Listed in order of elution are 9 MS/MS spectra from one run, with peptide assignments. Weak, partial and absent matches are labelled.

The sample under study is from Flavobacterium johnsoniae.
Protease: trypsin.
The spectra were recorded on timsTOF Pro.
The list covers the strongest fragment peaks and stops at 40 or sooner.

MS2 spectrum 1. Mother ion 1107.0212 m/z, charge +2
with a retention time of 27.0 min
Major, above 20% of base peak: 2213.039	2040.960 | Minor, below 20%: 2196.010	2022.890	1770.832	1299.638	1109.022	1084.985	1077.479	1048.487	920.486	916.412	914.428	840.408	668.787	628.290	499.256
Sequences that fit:
#1 TAPSAAEQGTYSEPNQSTVFK (confidence 90%)
Matched peaks: 2213.04: prec, 2040.96: y19, 914.43: b10, 920.49: y8, 1077.48: b11, 628.29: b7, 499.26: b6, 1299.64: y11

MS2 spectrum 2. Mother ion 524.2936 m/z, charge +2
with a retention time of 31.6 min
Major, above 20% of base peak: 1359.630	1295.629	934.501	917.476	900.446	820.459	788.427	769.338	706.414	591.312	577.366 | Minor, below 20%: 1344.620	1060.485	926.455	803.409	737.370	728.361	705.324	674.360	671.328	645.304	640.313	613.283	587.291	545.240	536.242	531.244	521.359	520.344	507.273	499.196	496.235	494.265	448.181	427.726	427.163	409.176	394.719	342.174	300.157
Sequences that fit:
#1 INNEGFIIK (confidence 99%)
Matched peaks: 820.46: y7, 934.50: y8, 577.37: y5, 706.41: y6, 917.48: y8-NH3, 448.18: internal NEGF, 520.34: y4, 342.17: b3

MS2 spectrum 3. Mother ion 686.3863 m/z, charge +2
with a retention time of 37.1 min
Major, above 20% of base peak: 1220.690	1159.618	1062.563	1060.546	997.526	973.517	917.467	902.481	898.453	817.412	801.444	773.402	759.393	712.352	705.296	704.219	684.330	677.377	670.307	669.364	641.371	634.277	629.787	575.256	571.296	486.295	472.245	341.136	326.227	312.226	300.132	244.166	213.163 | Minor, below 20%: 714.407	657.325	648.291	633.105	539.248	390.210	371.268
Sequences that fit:
#1 VLVSATSDIEIPK (confidence 99%)
Matched peaks: 1159.62: y11, 973.52: y9, 1060.55: y10, 312.23: b3, 244.17: y2, 902.48: y8, 801.44: y7, 997.53: b10-H2O, 677.38: prec-H2O++, 773.40: b8, 213.16: b2, 486.30: y4, 714.41: y6

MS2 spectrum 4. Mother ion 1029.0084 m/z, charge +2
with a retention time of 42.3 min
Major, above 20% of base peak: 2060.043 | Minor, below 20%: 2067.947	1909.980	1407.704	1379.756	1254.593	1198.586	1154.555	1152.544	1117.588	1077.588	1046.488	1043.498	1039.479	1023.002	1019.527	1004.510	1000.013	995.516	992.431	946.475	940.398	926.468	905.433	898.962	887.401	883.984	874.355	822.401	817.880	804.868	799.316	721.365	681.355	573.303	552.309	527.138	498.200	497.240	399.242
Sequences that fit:
#1 ANESNYILLVGSENGSSFR (confidence 60%)
Matched peaks: 1039.48: y10, 940.40: y9, 498.20: b5-H2O, 1117.59: b10, 1152.54: y11, 905.43: b8, 681.36: y13-NH3++

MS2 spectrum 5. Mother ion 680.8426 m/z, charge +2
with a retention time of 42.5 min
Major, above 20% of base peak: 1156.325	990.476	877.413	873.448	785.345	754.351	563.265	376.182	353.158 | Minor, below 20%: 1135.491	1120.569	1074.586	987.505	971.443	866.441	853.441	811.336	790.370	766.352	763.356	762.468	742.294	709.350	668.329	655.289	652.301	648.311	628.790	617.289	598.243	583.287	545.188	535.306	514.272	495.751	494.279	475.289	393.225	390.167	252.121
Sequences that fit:
#1 EIQISDIWNDK (confidence 90%)
Matched peaks: 877.41: y7, 376.18: y3, 990.48: y8, 495.75: y8++, 790.37: y6, 668.33: b6-H2O

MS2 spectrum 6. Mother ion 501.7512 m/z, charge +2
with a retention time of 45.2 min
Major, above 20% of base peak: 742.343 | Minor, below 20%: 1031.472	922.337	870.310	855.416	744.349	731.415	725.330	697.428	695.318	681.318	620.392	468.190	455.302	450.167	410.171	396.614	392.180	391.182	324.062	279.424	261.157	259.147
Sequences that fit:
#1 FLGFFDEK (confidence 90%)
Matched peaks: 742.34: y6, 391.18: y3, 261.16: b2, 410.17: internal FFD, 855.42: y7

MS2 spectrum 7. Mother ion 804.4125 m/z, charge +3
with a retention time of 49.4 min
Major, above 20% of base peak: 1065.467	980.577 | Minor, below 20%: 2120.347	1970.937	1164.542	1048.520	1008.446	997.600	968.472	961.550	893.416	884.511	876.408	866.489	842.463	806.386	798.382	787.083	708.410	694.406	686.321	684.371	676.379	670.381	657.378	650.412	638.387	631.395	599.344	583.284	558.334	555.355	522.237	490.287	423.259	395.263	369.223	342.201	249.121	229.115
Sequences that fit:
#1 EVLVGTLATIYSVGDSDNESTIK (confidence 99%)
Matched peaks: 1065.47: y10, 1008.45: y9, 866.49: b9-H2O, 342.20: b3, 806.39: y7, 694.41: b7-H2O, 997.60: b10, 893.42: y8, 884.51: b9, 1970.94: y19, 599.34: b6, 229.12: b2, 1164.54: y11, 423.26: b4-H2O, 876.41: y8-NH3

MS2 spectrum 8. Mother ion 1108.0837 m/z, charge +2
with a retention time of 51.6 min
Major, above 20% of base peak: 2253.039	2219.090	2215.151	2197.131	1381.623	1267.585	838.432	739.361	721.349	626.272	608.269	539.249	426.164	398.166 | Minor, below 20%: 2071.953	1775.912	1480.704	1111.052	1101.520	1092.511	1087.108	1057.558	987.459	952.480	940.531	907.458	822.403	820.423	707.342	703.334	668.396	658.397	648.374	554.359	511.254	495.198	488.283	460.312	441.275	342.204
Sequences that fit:
#1 DLLVLNPYGESENIGINLNK (confidence 90%)
Matched peaks: 488.28: y4, 554.36: b5, 668.40: b6, 441.28: b4, 658.40: y6, 342.20: b3, 822.40: y15-H2O++

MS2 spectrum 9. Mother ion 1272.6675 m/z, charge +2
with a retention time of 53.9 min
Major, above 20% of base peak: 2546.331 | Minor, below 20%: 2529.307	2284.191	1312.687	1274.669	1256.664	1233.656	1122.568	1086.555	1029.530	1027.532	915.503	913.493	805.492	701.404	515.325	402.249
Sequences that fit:
#1 YVINTSTNNIIGNINPDWIGGIR (confidence 90%)
Matched peaks: 1027.53: y9, 701.40: y6, 913.49: y8, 515.33: y5, 1233.66: b11, 402.25: y4